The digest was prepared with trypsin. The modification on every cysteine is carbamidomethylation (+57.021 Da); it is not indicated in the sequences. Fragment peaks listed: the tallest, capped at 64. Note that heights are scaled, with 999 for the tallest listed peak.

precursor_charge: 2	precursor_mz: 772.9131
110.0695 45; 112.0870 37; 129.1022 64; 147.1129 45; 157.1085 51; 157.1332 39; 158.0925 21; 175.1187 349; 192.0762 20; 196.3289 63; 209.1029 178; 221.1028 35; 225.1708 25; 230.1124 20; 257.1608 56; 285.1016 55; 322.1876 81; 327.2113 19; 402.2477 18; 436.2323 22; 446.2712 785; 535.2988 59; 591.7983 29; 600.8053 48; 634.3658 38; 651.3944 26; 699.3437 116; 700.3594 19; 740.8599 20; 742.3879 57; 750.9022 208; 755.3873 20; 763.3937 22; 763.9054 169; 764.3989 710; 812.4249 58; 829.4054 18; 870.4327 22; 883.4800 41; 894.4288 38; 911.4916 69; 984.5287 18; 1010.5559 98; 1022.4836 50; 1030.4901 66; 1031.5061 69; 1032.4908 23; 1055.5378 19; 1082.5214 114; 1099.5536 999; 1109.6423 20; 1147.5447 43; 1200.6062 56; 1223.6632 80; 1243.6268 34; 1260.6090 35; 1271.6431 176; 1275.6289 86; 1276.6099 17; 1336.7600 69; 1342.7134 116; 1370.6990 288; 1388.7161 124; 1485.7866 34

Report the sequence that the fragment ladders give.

The precursor ion at m/z 772.9131 carries charge 2+, so its neutral mass is 1543.812 Da.

Reading from the C-terminal end, the y series starts at water plus a proton (19.018):
y1 175.1187: +156.1009 = R
y? 446.2712: +271.1525 = unidentified residues
y? 763.3937: +317.1225 = a gap (could be M + W, in either order)
y? 894.4288: +131.0351 = M
y? 1022.4836: +128.0548 = Q
y? 1275.6289: +253.1453 = a gap (could be P + R, in either order)
y? 1388.7161: +113.0872 = L/I
Interval from the last y ion to the full peptide (MH+): 156.10 = R

b series, N-terminal residue first, counted from a proton (1.007):
b? 327.2113: +326.2040 = unidentified residues
b? 651.3944: +324.1831 = unidentified residues
b? 883.4800: +232.0856 = a gap (could be M + T, in either order)
b? 984.5287: +101.0487 = T
b? 1099.5536: +115.0249 = D
b? 1200.6062: +101.0526 = T
b? 1271.6431: +71.0369 = A
b? 1370.6990: +99.0559 = V
(MH+ - H2O) less the final b ion: 156.11 = R

Across the two ladders, b 327.2113 to the complement of y 1275.6289: 57.01 = G
Across the two ladders, b 327.2113 to the complement of y 1022.4836: 196.13 = a gap (could be P + V, in either order)
Across the two ladders, b 883.4800 to the complement of y 763.3937: 101.05 = T

From these steps alone: RLG{196.13}QMTTDTAVR. I and L are not distinguished.

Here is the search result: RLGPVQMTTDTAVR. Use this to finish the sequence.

Gap 196.13 -> PV (196.121)
The peptide's calculated mass is 1543.814 Da.

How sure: almost certain, 99%
Peak annotations: 175.1187: y1, 446.2712: y4, 763.3937: y7, 894.4288: y8, 1022.4836: y9, 1275.6289: y12, 1388.7161: y13, 327.2113: b3, 651.3944: b6, 883.4800: b8, 984.5287: b9, 1099.5536: b10, 1200.6062: b11, 600.8053: b11++, 1271.6431: b12, 1370.6990: b13, 157.1085: y1-H2O, 158.0925: y1-NH3, 257.1608: y2-NH3, 634.3658: b6-NH3, 1082.5214: b10-NH3, 591.7983: b11-H2O++, 1342.7134: a13, 763.9054: precursor-H2O++, 764.3989: precursor-NH3++, 112.0870: imm(R-NH3)
Likely co-fragmented peptide: AHINVVVIGHVDSGK, 2+, precursor 772.93. Ions: 147.1129: y1, 209.1029: b2, 322.1876: b3, 436.2323: b4, 535.2988: b5, 699.3437: y7, 812.4249: y8, 911.4916: y9, 1010.5559: y10, 1336.7600: y13